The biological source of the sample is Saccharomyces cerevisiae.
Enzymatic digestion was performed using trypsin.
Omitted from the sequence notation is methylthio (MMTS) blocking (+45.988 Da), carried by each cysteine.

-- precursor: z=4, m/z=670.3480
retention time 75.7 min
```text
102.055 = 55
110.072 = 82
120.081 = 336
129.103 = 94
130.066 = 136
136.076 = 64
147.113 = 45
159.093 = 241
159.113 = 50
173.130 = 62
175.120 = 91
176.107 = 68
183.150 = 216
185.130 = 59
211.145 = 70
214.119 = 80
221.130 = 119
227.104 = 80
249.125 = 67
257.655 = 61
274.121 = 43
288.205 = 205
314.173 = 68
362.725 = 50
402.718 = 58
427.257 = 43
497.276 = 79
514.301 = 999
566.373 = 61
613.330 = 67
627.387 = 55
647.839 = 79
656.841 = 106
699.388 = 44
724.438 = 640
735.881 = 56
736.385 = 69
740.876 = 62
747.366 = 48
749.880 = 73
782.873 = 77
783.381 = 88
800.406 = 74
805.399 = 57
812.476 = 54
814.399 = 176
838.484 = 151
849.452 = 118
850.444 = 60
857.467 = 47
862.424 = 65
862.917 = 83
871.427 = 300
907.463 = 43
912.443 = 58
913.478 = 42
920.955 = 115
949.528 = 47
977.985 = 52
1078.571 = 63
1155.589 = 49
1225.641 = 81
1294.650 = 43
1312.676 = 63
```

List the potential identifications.
FTSLLHIHEFSWENVNPIPELR
Chance of being right: 0.99

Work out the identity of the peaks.
y1	175.12
y2	288.21
y4	514.30
y4++	257.66
y5	627.39
y6	724.44
y6++	362.73
y7	838.48
b2	249.13
b6	699.39
b7	812.48
b8	949.53
b9	1078.57
b10	1225.64
b10++	613.33
b11	1312.68
b11++	656.84
b12++	749.88
b13++	814.40
b14++	871.43
b15++	920.96
b16++	977.99
y4-NH3	497.28
b11-H2O	1294.65
b11-H2O++	647.84
b12-H2O++	740.88
b13-H2O++	805.40
b14-H2O++	862.42
b14-NH3++	862.92
b15-NH3++	912.44
a2	221.13
int(PI-CO)	183.15
int(PI)	211.15
int(NV)	214.12
int(PE)	227.10
int(SW)	274.12
imm. E	102.06
imm. H	110.07
imm. F	120.08
imm. W	159.09

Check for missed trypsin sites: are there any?
Missed cleavages: none.

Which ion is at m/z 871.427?
It is b14++ at m/z 871.427: the first 14 residues (FTSLLHIHEFSWEN), charge 2+.

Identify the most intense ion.
m/z 514.301: y4, the last 4 residues (PELR), charge 1+.